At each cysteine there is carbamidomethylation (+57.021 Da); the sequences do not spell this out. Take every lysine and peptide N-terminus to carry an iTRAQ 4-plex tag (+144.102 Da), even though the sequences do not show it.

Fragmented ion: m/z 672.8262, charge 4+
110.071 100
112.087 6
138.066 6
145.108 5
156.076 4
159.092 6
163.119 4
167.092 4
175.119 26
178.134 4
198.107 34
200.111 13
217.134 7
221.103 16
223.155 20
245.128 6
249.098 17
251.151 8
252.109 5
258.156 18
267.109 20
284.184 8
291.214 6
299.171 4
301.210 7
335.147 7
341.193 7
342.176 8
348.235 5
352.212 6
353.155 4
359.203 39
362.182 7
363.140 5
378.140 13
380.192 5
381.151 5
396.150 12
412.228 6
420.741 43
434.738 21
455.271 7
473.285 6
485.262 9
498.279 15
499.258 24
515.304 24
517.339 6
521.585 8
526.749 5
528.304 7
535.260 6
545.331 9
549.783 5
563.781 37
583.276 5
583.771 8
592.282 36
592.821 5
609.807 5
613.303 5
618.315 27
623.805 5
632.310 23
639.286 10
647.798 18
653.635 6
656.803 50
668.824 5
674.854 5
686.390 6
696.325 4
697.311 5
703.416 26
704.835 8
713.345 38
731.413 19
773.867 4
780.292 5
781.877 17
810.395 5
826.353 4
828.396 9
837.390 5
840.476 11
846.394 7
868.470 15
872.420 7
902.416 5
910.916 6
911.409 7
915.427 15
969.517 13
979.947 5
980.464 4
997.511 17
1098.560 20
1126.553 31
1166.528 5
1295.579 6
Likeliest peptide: RPFWHEEHIEGGHSNTDRPSR - very strong
Mods: only the fixed ones | Formula: C113[13C]3H170N39[15N]O35 | Error: -2.5 ppm | Intensity explained: 74% | Bond coverage: 14 of 20 | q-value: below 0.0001 | Protein: L-amino-acid oxidase (Il4i1, O09046) | Taxon: Mus musculus | Observed mass: 2687.276 Da
Fragment annotation:
175.119 → y(1)
359.203 → y(3)
515.304 → y(4)
258.156 → y(4)^2
535.260 → y(9)^2
592.282 → y(11)^2
656.803 → y(12)^2
713.345 → y(13)^2
846.394 → y(15)^2
910.916 → y(16)^2
301.210 → b(1)
545.331 → b(3)
731.413 → b(4)
868.470 → b(5)
434.738 → b(5)^2
997.511 → b(6)
499.258 → b(6)^2
1126.553 → b(7)
563.781 → b(7)^2
632.310 → b(8)^2
781.877 → b(11)^2
810.395 → b(12)^2
341.193 → y(3)-H2O
342.176 → y(3)-NH3
498.279 → y(4)-NH3
613.303 → y(5)-NH3
828.396 → y(7)-NH3
915.427 → y(8)-NH3
526.749 → y(9)-NH3^2
1166.528 → y(11)-NH3
583.276 → y(11)-H2O^2
583.771 → y(11)-NH3^2
1295.579 → y(12)-NH3
647.798 → y(12)-H2O^2
704.835 → y(13)-NH3^2
837.390 → y(15)-H2O^2
528.304 → b(3)-NH3
517.339 → a(3)
703.416 → a(4)
840.476 → a(5)
969.517 → a(6)
1098.560 → a(7)
217.134 → internal PF-CO
223.155 → internal HI-CO
245.128 → internal PF
249.098 → internal HE-H2O
251.151 → internal HI
252.109 → internal GGH
267.109 → internal HE
362.182 → internal EHI-H2O
378.140 → internal HEE-H2O
380.192 → internal EHI
381.151 → internal EGGH
396.150 → internal HEE
697.311 → internal PFWHE
826.353 → internal PFWHEE
110.071 → Imm-H
112.087 → Imm-R-NH3
159.092 → Imm-W
145.108 → intact tag

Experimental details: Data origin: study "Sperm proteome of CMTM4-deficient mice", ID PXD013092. The sample is from Mus musculus. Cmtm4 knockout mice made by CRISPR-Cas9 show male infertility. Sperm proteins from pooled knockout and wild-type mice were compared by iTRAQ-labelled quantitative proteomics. Conditions of this sample: material: sperm; itraq mix: Cmtm4 knockout and wild type. Digestion was done with trypsin. Acquired on Q Exactive.